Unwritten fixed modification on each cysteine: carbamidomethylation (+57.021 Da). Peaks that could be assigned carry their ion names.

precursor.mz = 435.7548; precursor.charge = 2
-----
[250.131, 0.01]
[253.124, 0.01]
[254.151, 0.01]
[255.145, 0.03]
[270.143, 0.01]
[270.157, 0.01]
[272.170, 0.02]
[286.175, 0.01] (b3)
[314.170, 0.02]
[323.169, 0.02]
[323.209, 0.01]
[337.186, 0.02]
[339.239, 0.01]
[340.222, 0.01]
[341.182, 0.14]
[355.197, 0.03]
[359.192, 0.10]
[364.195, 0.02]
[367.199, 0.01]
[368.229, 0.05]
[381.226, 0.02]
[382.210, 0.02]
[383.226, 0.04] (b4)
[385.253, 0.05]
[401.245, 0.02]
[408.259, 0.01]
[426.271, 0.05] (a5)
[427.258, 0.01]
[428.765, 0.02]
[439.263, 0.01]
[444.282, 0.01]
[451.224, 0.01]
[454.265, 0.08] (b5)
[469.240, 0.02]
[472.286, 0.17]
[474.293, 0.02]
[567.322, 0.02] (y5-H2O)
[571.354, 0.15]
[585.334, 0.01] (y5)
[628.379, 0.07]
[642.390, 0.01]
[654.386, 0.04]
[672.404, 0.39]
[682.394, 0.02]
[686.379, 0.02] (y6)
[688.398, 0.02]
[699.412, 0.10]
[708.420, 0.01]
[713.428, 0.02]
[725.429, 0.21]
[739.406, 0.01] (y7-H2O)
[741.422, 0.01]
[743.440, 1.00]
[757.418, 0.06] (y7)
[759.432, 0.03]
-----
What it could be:
- LATPAEIR - 0.90
Mods: none
Elemental formula: C38H67N11O12
Calculated mass: 869.4971 Da
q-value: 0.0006
Measured neutral mass: 869.495 Da

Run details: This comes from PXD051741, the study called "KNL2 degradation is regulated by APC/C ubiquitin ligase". Source species: Arabidopsis thaliana. Proteins were cut into peptides with trypsin. The peptides were measured on maXis.